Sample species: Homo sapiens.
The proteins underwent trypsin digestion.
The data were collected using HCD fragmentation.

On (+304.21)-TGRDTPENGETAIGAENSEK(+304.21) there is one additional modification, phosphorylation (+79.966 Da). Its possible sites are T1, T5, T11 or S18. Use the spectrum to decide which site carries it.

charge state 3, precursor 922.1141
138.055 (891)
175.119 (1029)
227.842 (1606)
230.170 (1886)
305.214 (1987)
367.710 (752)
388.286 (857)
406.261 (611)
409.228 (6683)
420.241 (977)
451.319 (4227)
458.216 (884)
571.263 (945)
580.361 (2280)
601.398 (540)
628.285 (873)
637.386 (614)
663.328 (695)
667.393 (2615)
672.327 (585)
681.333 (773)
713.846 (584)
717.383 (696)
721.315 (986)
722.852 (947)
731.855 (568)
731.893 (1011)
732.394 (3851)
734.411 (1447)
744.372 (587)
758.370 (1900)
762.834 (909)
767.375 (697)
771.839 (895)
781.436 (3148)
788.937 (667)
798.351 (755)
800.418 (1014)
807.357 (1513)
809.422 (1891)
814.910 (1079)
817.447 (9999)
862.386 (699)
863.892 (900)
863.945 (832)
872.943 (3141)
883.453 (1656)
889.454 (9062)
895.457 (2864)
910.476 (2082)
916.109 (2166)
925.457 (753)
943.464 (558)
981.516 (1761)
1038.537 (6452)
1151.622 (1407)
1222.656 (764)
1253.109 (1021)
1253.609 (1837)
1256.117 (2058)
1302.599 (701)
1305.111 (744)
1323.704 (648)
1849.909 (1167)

The modification lies on T5, hence (+304.21)-TGRDT(+79.97)PENGETAIGAENSEK(+304.21). Evidence: b4²⁺ at 367.710, b1 at 406.261 and b4 at 734.411. Fits T5. Does not fit T1. b7²⁺ at 571.263, b10²⁺ at 721.315 and y15 at 1849.909: consistent with T5, not with T11. There is a fit between y3 at 667.393, y4 at 781.436 and y7 at 1038.537 and T5, and none between y3 at 667.393, y4 at 781.436 and y7 at 1038.537 and S18.

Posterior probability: 99%
Assignments:
ion	m/z
cleaved tag	305.21
b4²⁺	367.71
b1	406.26
b5-H3PO4²⁺	409.23
y1	451.32
b5²⁺	458.22
b7²⁺	571.26
y2	580.36
b8²⁺	628.29
y3	667.39
b10-H3PO4²⁺	672.33
b4-NH3	717.38
b10²⁺	721.32
b11-H3PO4²⁺	722.85
b4	734.41
b12-H3PO4²⁺	758.37
b11-H2O²⁺	762.83
b11²⁺	771.84
y4	781.44
b12-H2O²⁺	798.35
b12²⁺	807.36
b13-H3PO4²⁺	814.91
b5-H3PO4	817.45
b13²⁺	863.89
precursor-H3PO4³⁺	889.45
y5	910.48
precursor-H2O³⁺	916.11
y15²⁺	925.46
b16-H3PO4²⁺	943.46
y6	981.52
y7	1038.54
y8	1151.62
y9	1222.66
y10	1323.70
y15	1849.91